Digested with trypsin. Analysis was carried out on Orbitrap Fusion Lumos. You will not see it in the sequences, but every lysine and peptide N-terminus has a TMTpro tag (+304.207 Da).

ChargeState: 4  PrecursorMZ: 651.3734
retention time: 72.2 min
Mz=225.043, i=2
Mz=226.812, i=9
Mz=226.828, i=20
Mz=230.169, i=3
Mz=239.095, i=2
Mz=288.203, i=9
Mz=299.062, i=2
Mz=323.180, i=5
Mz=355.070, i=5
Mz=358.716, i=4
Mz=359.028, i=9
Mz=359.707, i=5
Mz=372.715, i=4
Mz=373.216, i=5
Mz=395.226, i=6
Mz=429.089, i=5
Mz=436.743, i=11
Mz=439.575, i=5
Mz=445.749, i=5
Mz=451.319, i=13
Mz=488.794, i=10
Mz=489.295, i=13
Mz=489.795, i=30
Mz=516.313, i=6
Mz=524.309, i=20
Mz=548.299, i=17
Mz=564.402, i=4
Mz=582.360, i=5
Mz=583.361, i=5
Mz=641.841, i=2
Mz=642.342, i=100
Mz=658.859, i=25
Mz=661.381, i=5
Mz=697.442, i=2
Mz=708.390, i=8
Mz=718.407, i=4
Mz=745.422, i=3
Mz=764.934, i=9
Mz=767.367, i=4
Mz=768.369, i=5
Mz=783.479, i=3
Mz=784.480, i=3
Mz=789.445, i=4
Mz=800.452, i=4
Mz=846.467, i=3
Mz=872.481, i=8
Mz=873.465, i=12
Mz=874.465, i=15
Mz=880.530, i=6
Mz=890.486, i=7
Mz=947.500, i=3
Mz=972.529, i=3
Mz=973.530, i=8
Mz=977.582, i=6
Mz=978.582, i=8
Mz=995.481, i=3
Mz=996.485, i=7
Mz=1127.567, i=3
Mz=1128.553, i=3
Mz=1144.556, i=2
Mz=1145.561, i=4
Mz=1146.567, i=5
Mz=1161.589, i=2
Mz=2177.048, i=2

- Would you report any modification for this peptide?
  No, none to report.

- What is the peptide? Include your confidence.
  DLQGATLAIVPGDPDRVEK
Est. probability: 98%
Other contenders: nothing close

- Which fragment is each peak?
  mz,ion
451.32,y1
524.31,y6^2
658.86,y9^2
439.58,y9^3
708.39,y10^2
764.93,y11^2
800.45,y12^2
661.38,b3
718.41,b4
789.45,b5
890.49,b6
872.48,b6-18
873.47,b6-17

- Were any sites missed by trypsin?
  The chain stayed uncut after R16, which makes 1.

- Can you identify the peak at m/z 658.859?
  m/z 658.859 is identified as y9^2, representing the last 9 residues (PGDPDRVEK), charge 2+.

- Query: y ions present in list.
  y1, y6, y9, y10, y11 and y12.